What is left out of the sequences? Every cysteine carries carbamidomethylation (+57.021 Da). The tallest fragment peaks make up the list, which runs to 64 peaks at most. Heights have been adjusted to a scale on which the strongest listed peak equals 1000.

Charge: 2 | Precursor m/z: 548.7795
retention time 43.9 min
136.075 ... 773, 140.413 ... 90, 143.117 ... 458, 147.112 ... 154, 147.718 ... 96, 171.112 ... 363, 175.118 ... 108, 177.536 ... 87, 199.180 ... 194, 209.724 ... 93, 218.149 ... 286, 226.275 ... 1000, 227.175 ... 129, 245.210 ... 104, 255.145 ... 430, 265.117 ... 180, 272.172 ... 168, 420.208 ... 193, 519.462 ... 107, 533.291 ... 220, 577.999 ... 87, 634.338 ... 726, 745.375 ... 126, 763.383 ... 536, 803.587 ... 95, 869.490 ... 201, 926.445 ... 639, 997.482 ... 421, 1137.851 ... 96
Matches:
- VAYETLSDAK 99%
Theoretical neutral mass: 1095.5448 Da
Intensity explained: 60%
Cleavages seen: 8 of 9
Observed mass: 1095.544 Da
Order not shown by the fragments: S7-D8
Peak identities:
136.075 ... 773 Imm-Y, 140.413 ... 90 ?, 143.117 ... 458 a2, 147.112 ... 154 y1, 147.718 ... 96 ?, 171.112 ... 363 b2, 175.118 ... 108 ?, 177.536 ... 87 ?, 199.180 ... 194 ?, 209.724 ... 93 ?, 218.149 ... 286 y2, 226.275 ... 1000 ?, 227.175 ... 129 ?, 245.210 ... 104 ?, 255.145 ... 430 ?, 265.117 ... 180 ?, 272.172 ... 168 ?, 420.208 ... 193 y4, 519.462 ... 107 ?, 533.291 ... 220 y5, 577.999 ... 87 ?, 634.338 ... 726 y6, 745.375 ... 126 y7-H2O, 763.383 ... 536 y7, 803.587 ... 95 ?, 869.490 ... 201 ?, 926.445 ... 639 y8, 997.482 ... 421 y9, 1137.851 ... 96 ?

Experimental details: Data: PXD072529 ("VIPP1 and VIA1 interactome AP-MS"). Organisms in this study: Synechocystis sp. PCC 6803 and Chlamydomonas reinhardtii. Sample details: extract: co-immunoprecipitation eluate, in-gel trypsin digest. Proteins were proteolysed with trypsin. Peptide fragmentation: HCD.